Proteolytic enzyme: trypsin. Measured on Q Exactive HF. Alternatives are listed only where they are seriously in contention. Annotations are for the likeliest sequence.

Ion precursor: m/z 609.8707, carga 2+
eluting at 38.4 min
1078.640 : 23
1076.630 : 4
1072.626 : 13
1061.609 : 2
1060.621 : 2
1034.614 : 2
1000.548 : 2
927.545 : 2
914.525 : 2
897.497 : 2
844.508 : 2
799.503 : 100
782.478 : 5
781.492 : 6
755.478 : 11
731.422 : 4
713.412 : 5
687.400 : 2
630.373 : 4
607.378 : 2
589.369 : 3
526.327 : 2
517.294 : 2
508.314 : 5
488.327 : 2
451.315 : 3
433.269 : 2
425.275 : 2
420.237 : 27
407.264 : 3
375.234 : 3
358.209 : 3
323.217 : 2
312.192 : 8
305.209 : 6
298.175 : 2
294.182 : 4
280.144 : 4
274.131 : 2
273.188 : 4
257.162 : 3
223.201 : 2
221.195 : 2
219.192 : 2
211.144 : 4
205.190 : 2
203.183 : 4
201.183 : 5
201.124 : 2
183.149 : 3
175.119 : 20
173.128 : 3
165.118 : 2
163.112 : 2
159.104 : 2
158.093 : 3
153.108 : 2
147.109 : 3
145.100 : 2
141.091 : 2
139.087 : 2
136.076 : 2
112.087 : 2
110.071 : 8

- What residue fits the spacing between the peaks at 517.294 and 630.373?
  Spacing 113.079 -> leucine or isoleucine (L/I), residue mass 113.084.

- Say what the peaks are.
  112.087,imm R-NH3
158.093,y1-NH3
173.128,internal-TV-CO
175.119,y1
183.149,internal-PL-CO
201.124,internal-TV
211.144,internal-PL
257.162,y2-NH3
294.182,internal-PLT-H2O
312.192,internal-PLT
358.209,y3-NH3
375.234,y3
420.237,b1
425.275,internal-PLTI
488.327,y4
517.294,b2
526.327,internal-PLTIT
589.369,y5
630.373,b3
713.412,b4-H2O
731.422,b4
781.492,y7-H2O
782.478,y7-NH3
799.503,y7
844.508,b5
927.545,b6-H2O

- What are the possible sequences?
  [iTRAQ8plex]-DPLTITVR, probability 99%

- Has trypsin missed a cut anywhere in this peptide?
  The peptide contains none.